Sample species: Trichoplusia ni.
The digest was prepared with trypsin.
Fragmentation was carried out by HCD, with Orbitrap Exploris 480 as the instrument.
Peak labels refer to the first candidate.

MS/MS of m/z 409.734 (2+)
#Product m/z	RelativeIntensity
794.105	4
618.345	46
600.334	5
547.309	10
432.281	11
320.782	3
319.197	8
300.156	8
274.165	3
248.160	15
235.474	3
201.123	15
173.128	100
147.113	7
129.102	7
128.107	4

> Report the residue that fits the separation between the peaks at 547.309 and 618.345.
The peaks are 71.036 apart, matching alanine (A) with residue mass 71.037.

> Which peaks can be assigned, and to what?
147.113 [y1 +K], 248.160 [y2 +T], 319.197 [y3 +A], 432.281 [y4 +L], 547.309 [y5 +D], 618.345 [y6 +A], 201.123 [b2 +SL], 129.102 [y1-H2O], 600.334 [y6-H2O], 173.128 [a2], 300.156 [int. LAD]

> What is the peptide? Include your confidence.
SLADLATK 0.99

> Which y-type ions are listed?
y1, y2, y3, y4, y5 and y6.